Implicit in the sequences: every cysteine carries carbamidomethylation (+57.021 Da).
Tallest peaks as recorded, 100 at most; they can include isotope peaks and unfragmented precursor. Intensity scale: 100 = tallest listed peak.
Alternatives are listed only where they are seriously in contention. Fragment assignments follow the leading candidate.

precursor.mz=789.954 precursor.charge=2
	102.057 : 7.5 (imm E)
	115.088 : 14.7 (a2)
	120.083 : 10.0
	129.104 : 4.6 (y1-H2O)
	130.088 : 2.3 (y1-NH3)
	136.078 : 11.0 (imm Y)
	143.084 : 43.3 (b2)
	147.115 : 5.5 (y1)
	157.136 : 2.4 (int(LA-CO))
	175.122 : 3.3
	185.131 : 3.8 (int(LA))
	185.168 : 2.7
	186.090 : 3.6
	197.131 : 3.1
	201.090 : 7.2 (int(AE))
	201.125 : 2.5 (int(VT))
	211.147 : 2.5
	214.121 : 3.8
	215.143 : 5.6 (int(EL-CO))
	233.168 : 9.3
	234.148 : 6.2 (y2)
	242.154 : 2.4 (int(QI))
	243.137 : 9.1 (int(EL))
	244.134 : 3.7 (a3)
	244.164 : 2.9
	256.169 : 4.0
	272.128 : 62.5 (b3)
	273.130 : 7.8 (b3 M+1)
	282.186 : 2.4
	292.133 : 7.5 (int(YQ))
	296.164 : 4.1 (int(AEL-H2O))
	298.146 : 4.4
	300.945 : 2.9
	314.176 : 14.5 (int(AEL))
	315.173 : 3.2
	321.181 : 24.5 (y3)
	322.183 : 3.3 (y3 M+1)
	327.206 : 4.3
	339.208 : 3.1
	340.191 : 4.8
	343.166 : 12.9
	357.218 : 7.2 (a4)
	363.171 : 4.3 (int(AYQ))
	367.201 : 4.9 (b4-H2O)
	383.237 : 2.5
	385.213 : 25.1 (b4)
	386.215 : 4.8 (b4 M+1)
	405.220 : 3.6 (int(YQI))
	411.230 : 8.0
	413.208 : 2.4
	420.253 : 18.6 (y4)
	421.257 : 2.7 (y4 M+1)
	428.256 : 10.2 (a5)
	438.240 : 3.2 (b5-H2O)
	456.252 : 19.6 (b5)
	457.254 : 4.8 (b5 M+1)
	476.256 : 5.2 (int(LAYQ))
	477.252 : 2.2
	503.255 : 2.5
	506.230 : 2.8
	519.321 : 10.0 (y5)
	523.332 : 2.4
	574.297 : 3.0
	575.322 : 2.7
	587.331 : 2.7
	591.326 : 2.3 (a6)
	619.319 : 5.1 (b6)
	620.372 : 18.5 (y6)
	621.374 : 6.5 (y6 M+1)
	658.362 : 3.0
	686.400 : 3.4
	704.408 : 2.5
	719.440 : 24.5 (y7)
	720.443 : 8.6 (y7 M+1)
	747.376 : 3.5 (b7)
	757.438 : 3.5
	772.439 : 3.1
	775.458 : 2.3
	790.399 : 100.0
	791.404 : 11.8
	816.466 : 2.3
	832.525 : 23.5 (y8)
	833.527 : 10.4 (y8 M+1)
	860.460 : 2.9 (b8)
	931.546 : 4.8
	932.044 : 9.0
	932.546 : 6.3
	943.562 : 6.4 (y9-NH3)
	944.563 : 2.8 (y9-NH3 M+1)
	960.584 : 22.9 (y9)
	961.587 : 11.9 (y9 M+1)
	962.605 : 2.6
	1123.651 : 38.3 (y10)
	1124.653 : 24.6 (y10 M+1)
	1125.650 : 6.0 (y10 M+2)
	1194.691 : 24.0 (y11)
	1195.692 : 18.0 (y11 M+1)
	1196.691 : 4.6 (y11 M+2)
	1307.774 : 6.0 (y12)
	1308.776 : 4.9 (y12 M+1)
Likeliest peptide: AAELAYQIVTVVSSK
Probability correct: 0.99
Not ruled out: none found
Mods: none | Elemental formula: C71H119N17O23 | Monoisotopic mass: 1577.8665 Da | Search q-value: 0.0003 | Precursor neutral mass: 1577.893 Da

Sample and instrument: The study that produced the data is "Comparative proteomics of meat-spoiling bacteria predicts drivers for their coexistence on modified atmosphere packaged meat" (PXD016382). Sample details: material: bacterial cells; medium: meat simulation medium; time: exponential growth phase. The protease here was trypsin. Fragment spectra were generated by HCD and measured on Q Exactive HF-X.